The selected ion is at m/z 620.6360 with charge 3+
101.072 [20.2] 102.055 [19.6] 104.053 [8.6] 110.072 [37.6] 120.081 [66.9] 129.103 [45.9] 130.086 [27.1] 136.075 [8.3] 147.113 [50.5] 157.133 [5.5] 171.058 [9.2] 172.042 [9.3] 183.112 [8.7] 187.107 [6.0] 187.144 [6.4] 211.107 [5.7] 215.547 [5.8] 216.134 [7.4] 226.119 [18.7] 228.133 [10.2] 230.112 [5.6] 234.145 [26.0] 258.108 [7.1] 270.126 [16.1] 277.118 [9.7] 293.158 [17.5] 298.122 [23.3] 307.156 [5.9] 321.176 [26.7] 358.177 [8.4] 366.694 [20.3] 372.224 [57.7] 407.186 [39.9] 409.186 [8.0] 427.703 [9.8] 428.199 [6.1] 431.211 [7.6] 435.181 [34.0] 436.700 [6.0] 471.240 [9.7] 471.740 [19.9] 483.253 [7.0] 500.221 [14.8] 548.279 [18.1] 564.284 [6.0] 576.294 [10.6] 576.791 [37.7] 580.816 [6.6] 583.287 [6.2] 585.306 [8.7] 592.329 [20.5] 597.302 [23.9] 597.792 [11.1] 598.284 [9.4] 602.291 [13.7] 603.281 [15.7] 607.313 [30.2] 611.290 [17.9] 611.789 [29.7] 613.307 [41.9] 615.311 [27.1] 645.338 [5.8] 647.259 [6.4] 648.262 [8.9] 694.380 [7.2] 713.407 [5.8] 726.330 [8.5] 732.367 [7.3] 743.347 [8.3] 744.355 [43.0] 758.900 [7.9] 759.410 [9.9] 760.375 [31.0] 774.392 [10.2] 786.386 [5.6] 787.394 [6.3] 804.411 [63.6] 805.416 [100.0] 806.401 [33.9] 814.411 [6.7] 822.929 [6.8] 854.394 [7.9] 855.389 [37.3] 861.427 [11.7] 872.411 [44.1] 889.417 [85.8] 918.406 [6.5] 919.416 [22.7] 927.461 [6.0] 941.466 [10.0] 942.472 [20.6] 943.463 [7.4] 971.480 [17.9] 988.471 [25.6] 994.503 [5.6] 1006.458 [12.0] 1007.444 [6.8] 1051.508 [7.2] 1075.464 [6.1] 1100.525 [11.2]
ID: DNRNLFEVQENEPQK (prob. 0.99)
Mods: none
Elemental formula: C78H122N24O29
Calculated mass: 1858.8810 Da
Error: +2.8 ppm
Matched intensity: 40%
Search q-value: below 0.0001
Organism: Mus musculus
Neutral mass: 1858.886 Da
Fragment ions: imm(Q) 101.07; imm(E) 102.06; imm(F) 120.08; y(1)-H2O 129.10; y(1)-NH3 130.09; y(1) 147.11; b(5)++ 307.16; y(3) 372.22; y(7)-H2O++ 427.70; y(7)-NH3++ 428.20; y(4)-H2O 483.25; b(4) 500.22; a(5) 585.31; y(5)-H2O 597.30; y(5)-NH3 598.28; b(5) 613.31; y(5) 615.31; b(6)-NH3 743.35; y(6) 744.36; b(6) 760.38; y(7)-H2O 854.39; y(7)-NH3 855.39; a(7) 861.43; y(7) 872.41; b(7) 889.42; y(8) 971.48; y(9) 1100.53

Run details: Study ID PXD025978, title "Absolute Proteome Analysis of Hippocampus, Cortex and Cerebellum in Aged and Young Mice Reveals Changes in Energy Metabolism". The sample derives from Mus musculus. Sample conditions: strain: C57BL/10J; extract: SDS lysate, MED FASP LysC and trypsin digest. For digestion, trypsin was used. Acquisition details: instrument Q Exactive HF, fragmentation HCD.